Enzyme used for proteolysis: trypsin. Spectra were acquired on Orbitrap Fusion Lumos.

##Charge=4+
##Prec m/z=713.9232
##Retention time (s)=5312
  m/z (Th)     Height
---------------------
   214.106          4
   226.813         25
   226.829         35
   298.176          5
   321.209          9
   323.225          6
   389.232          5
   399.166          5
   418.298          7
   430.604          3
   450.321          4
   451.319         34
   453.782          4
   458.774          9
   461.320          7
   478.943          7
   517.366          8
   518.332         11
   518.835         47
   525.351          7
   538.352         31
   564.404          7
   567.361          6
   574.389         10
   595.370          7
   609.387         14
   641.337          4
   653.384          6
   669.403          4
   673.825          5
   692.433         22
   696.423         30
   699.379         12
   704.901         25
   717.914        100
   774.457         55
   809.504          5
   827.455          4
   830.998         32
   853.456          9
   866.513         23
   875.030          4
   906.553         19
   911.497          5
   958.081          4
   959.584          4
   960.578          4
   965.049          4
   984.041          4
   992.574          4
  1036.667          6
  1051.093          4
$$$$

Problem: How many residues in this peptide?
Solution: Peptide length = 18 residues.

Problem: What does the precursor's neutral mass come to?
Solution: The value is 2851.664 Da, the product of (m/z − 1.00728) and 4.

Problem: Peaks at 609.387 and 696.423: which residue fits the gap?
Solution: The spacing comes out at 87.036. That corresponds to serine (S), residue mass 87.032.

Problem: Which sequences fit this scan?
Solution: [TMTpro]-K[TMTpro]ALDPWDLLAQSPISASK[TMTpro]
Chance of being right: 99%

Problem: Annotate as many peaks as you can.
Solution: 451.319 y1, 538.352 y2, 609.387 y3, 696.423 y4, 809.504 y5, 906.553 y6, 453.782 y6++, 653.384 y10++, 461.320 b3++, 1036.667 b4, 518.835 b4++, 567.361 b5++, 717.914 b7++, 774.457 b8++, 830.998 b9++, 866.513 b10++, 965.049 b12-H2O++, 298.176 internal SPI, 399.166 internal DPW